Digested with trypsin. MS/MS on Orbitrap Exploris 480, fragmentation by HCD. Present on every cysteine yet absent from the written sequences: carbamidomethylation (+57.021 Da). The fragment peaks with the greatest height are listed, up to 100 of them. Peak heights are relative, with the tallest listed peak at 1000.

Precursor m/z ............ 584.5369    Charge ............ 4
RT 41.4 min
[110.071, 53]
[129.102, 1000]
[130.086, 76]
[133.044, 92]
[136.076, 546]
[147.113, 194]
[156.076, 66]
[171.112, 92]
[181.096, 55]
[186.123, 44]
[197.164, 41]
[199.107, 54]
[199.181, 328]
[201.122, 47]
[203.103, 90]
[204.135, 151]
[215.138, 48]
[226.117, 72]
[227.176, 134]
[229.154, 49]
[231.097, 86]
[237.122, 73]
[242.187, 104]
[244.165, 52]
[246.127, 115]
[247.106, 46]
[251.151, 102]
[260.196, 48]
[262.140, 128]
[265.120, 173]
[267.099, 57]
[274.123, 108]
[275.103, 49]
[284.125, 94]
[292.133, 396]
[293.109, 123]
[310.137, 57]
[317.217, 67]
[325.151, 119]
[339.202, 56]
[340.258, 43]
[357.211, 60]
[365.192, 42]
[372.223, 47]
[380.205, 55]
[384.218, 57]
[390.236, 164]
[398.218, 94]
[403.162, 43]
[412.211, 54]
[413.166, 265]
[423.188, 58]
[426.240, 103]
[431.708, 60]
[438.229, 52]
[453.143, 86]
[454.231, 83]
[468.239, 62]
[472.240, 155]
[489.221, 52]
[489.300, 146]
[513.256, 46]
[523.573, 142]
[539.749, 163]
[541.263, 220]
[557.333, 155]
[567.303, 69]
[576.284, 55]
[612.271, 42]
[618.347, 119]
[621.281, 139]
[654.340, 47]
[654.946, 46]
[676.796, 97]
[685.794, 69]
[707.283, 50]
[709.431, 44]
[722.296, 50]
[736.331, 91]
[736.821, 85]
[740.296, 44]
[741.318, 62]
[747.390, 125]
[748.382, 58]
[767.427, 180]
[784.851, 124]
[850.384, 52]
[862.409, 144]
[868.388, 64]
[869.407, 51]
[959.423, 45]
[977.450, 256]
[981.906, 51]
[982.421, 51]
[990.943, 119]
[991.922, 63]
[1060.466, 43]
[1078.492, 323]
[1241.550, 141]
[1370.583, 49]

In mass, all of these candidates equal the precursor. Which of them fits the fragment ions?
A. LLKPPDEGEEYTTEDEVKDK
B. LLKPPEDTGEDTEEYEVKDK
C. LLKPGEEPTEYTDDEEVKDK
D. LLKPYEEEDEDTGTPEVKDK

Select C (LLKPGEEPTEYTDDEEVKDK). Matched ions (b and y): 9 for A, 7 for B, 23 for C and 7 for D.

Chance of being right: 99%
Labelled peaks: 129.102 (y1-H2O+), 130.086 (y1-NH3+), 136.076 (imm(Y)), 147.113 (y1+), 171.112 (internal-PT-CO), 181.096 (internal-PT-H2O), 199.107 (internal-PT), 199.181 (a2+), 203.103 (internal-TE-CO), 227.176 (b2+), 231.097 (internal-TE), 237.122 (internal-YT-CO), 242.187 (internal-LK), 247.106 (internal-YT-H2O), 262.140 (y2+), 265.120 (internal-YT), 284.125 (internal-PGE), 339.202 (internal-EVK-H2O), 357.211 (internal-EVK), 365.192 (y6-H2O++), 372.223 (y3-H2O+), 384.218 (b7++), 390.236 (y3+), 413.166 (internal-PGEE), 431.708 (y7++), 472.240 (internal-EVKD), 489.221 (y8++), 489.300 (y4+), 523.573 (y13+++), 539.749 (y9++), 612.271 (y10-H2O++), 618.347 (y5+), 621.281 (y10++), 676.796 (y11-H2O++), 685.794 (y11++), 707.283 (internal-PTEYTD), 736.331 (y12++), 747.390 (y6+), 767.427 (b7+), 784.851 (y13++), 850.384 (b15-H2O++), 862.409 (y7+), 959.423 (y8-H2O+), 977.450 (y8+), 982.421 (y17-NH3++), 990.943 (y17++), 1060.466 (y9-H2O+), 1078.492 (y9+), 1241.550 (y10+), 1370.583 (y11+)